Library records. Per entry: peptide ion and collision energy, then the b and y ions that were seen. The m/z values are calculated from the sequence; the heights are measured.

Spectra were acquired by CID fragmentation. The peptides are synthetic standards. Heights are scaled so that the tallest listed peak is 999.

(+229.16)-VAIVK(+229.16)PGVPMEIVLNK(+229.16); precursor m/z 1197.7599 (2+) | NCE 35
376.276:60 <y1>
400.276:100 <b2>
490.319:60 <y2>
513.360:150 <b3>
603.403:110 <y3>
611.918:40 <b8²⁺>
612.428:180 <b4>
702.471:70 <y4>
725.965:20 <b10²⁺>
790.486:30 <b11²⁺>
815.555:70 <y5>
847.028:70 <b12²⁺>
892.049:110 <y12²⁺>
896.562:70 <b13²⁺>
941.584:260 <y13²⁺>
944.598:30 <y6>
953.104:30 <b14²⁺>
969.686:999 <b5>
998.126:140 <y14²⁺>
1010.126:40 <b15²⁺>
1033.644:220 <y15²⁺>
1066.739:10 <b6>
1075.638:20 <y7>
1123.760:70 <b7>
1172.691:460 <y8>
1222.829:200 <b8>
1271.760:30 <y9>
1328.781:80 <y10>
1425.834:989 <y11>
1450.922:20 <b10>
1579.965:40 <b11>
1693.049:20 <b12>
1783.092:100 <y12>
1792.117:50 <b13>
1882.160:50 <y13>
1905.201:40 <b14>
1995.244:30 <y14>

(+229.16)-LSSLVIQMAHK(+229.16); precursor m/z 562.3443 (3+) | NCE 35
257.171:210 <y2²⁺>
292.690:100 <y3²⁺>
343.254:40 <b1>
358.210:120 <y4²⁺>
376.276:719 <y1>
422.239:80 <y5²⁺>
430.286:50 <b2>
478.781:150 <y6²⁺>
513.335:849 <y2>
517.318:70 <b3>
528.315:40 <y7²⁺>
584.372:410 <y3>
628.373:30 <y9²⁺>
630.402:240 <b4>
655.379:170 <b10²⁺>
671.889:50 <y10²⁺>
715.412:320 <y4>
729.471:999 <b5>
842.555:310 <b6>
843.471:150 <y5>
956.555:20 <y6>
970.613:210 <b7>
1101.654:60 <b8>
1172.691:150 <b9>

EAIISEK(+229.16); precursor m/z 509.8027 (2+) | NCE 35
201.087:110 <b2>
314.171:270 <b3>
353.221:140 <y4²⁺>
376.276:539 <y1>
409.763:190 <y5²⁺>
427.255:350 <b4>
445.281:80 <y6²⁺>
505.318:160 <y2>
514.287:20 <b5>
592.350:999 <y3>
643.330:140 <b6>
705.434:410 <y4>
818.518:20 <y5>

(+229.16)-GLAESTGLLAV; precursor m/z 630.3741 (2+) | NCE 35
302.207:15 <y3>
471.313:30 <b3>
472.313:30 <y5>
573.361:999 <y6>
600.355:45 <b4>
958.541:45 <b8>

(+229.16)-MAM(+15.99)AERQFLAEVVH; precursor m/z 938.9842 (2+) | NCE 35
354.214:11 <y3>
361.211:21 <b1>
432.248:21 <b2>
483.256:11 <y4>
554.293:21 <y5>
579.283:11 <b3>
649.846:21 <y11²⁺>
662.341:32 <b9²⁺>
667.377:11 <y6>
697.860:53 <b10²⁺>
758.882:11 <y13²⁺>
762.381:442 <b11²⁺>
779.363:189 <b5>
811.915:799 <b12²⁺>
814.446:32 <y7>
861.449:999 <b13²⁺>
1098.605:42 <y9>
1210.591:11 <b8>
1323.675:21 <b9>
1394.712:32 <b10>
1523.755:53 <b11>
1622.823:53 <b12>
1721.892:126 <b13>

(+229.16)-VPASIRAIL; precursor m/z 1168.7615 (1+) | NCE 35
329.239:60 <b1>
426.291:10 <b2>
472.324:60 <y4>
497.328:110 <b3>
584.361:180 <b4>
585.408:70 <y5>
672.440:90 <y6>
697.445:230 <b5>
743.477:20 <y7>
840.530:410 <y8>
853.546:549 <b6>
924.583:360 <b7>
1037.667:999 <b8>

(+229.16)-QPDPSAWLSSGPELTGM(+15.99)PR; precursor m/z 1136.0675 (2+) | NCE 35
358.229:180 <b1>
487.242:20 <y9²⁺>
570.308:999 <b3>
577.276:10 <y5>
690.360:40 <y6>
754.393:20 <b5>
819.403:30 <y7>
825.430:60 <b6>
851.417:20 <y16²⁺>
916.456:40 <y8>
957.457:80 <y18²⁺>
973.477:70 <y9>
1011.510:80 <b7>
1060.509:50 <y10>
1124.594:30 <b8>
1147.541:70 <y11>
1211.626:40 <b9>
1260.625:70 <y12>
1298.658:40 <b10>
1355.679:40 <b11>
1446.705:60 <y13>
1517.742:20 <y14>
1581.775:50 <b13>
1694.859:20 <b14>
1701.827:599 <y16>
1795.906:20 <b15>
1852.928:10 <b16>
1913.906:140 <y18>
1999.963:10 <b17>

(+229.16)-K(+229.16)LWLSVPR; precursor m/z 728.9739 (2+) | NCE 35
272.172:110 <y2>
371.240:30 <y3>
458.272:100 <y4>
500.341:220 <b4²⁺>
543.857:999 <b5²⁺>
571.356:150 <y5>
587.428:310 <b1>
593.392:529 <b6²⁺>
641.918:100 <b7²⁺>
700.512:390 <b2>
757.436:180 <y6>
870.520:270 <y7>
886.591:170 <b3>
999.676:170 <b4>
1086.708:230 <b5>
1185.776:270 <b6>
1282.829:110 <b7>

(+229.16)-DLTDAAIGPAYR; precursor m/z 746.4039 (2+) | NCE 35
338.182:10 <y2>
345.197:210 <b1>
409.219:10 <y3>
458.281:100 <b2>
506.272:50 <y4>
559.329:70 <b3>
563.294:200 <y5>
674.356:999 <b4>
676.378:120 <y6>
816.430:320 <b6>
818.452:919 <y8>
929.514:260 <b7>
933.479:80 <y9>
986.536:120 <b8>
1034.526:120 <y10>
1147.611:130 <y11>
1154.625:40 <b10>
1317.689:50 <b11>

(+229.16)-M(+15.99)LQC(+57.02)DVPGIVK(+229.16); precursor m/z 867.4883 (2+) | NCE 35
376.276:340 <y1>
377.206:100 <b1>
475.344:240 <y2>
490.290:50 <b2>
588.428:20 <y3>
618.348:100 <b3>
645.450:80 <y4>
679.389:30 <y10²⁺>
742.502:999 <y5>
778.379:40 <b4>
841.571:979 <y6>
893.406:709 <b5>
956.598:70 <y7>
992.474:579 <b6>
1089.527:10 <b7>
1116.628:160 <y8>
1146.548:20 <b8>
1244.687:100 <y9>
1259.633:110 <b9>
1357.771:160 <y10>
1358.701:340 <b10>

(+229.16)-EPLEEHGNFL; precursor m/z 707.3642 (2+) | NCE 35
359.213:50 <b1>
456.266:20 <b2>
482.750:80 <b6²⁺>
511.261:80 <b7²⁺>
568.283:490 <b8²⁺>
569.350:150 <b3>
587.294:50 <y5>
641.817:999 <b9²⁺>
716.336:10 <y6>
827.435:140 <b5>
845.379:10 <y7>
964.494:80 <b6>
1021.515:20 <b7>
1055.516:50 <y9>

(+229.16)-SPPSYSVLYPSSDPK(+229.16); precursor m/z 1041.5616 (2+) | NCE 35
317.202:20 <b1>
376.276:80 <y1>
473.328:999 <y2>
568.313:10 <y8²⁺>
598.340:20 <b4>
675.387:10 <y4>
761.403:40 <b5>
762.419:30 <y5>
786.411:10 <y12²⁺>
848.435:50 <b6>
859.472:270 <y6>
883.464:160 <y14²⁺>
947.504:70 <b7>
1022.536:80 <y7>
1060.588:140 <b8>
1135.620:50 <y8>
1223.651:290 <b9>
1234.688:10 <y9>
1321.720:20 <y10>
1407.736:40 <b11>
1494.768:10 <b12>
1609.795:569 <b13>
1765.921:50 <y14>